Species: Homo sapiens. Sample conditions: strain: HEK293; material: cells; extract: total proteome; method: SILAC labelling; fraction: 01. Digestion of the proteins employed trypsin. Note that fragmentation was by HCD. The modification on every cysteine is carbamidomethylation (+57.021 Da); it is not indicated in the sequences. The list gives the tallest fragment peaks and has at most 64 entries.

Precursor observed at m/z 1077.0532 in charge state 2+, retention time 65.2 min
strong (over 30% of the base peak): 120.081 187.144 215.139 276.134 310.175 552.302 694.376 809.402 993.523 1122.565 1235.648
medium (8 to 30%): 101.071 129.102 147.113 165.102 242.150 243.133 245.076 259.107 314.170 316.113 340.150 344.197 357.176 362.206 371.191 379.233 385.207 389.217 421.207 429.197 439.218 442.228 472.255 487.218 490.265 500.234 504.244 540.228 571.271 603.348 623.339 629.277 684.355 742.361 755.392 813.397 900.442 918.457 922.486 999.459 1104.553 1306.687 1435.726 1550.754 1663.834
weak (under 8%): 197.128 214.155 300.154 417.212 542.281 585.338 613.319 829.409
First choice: TLFQLDEAIEALDAAIEYK
Certainty: 99%
Not ruled out: none
PTMs: none
Chemical formula: C98H153N21O33
Calculated mass: 2152.0940 Da
Matched intensity: 84%
Backbone bonds with an ion: 17 of 18
Source protein: Kinesin-like protein KIF7 (KIF7, Q2M1P5)
Taxon: Homo sapiens
Observed mass: 2152.092 Da
Order taken from the database: T1-L2
Annotation:
int(FQ)	276.134
b2	215.139
a2	187.144
imm F	120.081
y10	1122.565
y6	694.376
y2	310.175
y9	993.523
y11	1235.648
y7	809.402
y4	552.302
y14	1550.754
y3-H2O	421.207
y5	623.339
y3	439.218
y12	1306.687
y8	922.486
b3	362.206
b4	490.265
int(LFQ)	389.217
y15	1663.834
int(FQLD)	504.244
int(LDEA)	429.197
int(DEA)	316.113
y1	147.113
int(EAI)	314.170
b5	603.348
y13	1435.726
int(DE)	245.076
b3-H2O	344.197
imm Q	101.071
y1-H2O	129.102
int(ALDA)	371.191
int(QLD)	357.176
b8	918.457
b4-H2O	472.255
b8-H2O	900.442
int(AIEA)	385.207
int(QL)	242.150
int(IE)	243.133
y10-H2O	1104.553
int(QL-CO)	214.155
b5-H2O	585.338
b2-H2O	197.128
b7-H2O	829.409
int(ALD)	300.154